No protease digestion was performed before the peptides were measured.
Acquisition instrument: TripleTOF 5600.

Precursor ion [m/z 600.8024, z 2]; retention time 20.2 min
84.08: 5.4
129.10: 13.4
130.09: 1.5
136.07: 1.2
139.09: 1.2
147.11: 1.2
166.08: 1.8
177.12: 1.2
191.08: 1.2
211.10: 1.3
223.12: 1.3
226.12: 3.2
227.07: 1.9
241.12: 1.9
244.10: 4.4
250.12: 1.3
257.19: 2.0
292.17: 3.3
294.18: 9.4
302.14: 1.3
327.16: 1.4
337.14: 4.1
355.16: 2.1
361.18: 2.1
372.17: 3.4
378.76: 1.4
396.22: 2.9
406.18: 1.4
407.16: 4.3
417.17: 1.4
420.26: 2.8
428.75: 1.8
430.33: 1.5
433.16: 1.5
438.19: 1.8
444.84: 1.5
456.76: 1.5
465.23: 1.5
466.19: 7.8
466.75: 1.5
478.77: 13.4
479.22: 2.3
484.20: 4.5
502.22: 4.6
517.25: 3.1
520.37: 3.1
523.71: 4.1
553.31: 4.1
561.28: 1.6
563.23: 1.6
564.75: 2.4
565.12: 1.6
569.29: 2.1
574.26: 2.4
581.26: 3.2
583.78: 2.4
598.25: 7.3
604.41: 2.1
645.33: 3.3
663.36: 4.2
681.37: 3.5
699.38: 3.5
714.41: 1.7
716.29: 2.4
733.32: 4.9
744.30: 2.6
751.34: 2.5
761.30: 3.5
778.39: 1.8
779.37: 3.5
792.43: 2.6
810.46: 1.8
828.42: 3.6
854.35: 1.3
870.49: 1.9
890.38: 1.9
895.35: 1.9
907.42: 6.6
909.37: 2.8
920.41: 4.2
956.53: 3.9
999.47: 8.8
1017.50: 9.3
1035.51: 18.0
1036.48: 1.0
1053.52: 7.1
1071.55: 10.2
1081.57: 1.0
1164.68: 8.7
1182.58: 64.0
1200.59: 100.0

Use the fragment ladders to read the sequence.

Precursor at m/z 600.8024 and 2+, hence neutral mass 1199.590 Da.

y ladder as read from the C-terminus, with water plus a proton (19.018) as the base:
y1 166.08: +147.06 = F
y2 294.18: +128.10 = K
y 699.38: +405.20 = unidentified residues
y 828.42: +129.04 = E
y 956.53: +128.11 = K
y 1071.55: +115.02 = D
MH+ exceeds the last y ion by 129.05, corresponding to E

With a proton (1.007) as the starting point, the b ladder from the N-terminus reads:
b 502.22: +501.21 = unidentified residues
b 907.42: +405.20 = unidentified residues
b 1035.51: +128.09 = K
Delta mass, final b ion to full peptide (MH+ minus water): 147.08 = F

The steps fix EDKE<405.20>KF, where a mass stands for residues that they leave open.

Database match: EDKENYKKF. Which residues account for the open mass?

Gap 405.20 -> NYK (405.201)
The peptide's calculated mass is 1199.582 Da.

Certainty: very high, 99%
Identified fragments: 84.08 = immonium K-NH3, 136.07 = immonium Y, 166.08 = y1, 227.07 = b2-H2O, 294.18 = y2, 355.16 = b3-H2O, 420.26 = int(YKK), 478.77 = y7++, 484.20 = b4-H2O, 502.22 = b4, 598.25 = b5-H2O, 699.38 = y5, 761.30 = b6-H2O, 828.42 = y6, 890.38 = b7-NH3, 907.42 = b7, 956.53 = y7, 1017.50 = b8-H2O, 1035.51 = b8, 1053.52 = y8-H2O, 1071.55 = y8, 1200.59 = prec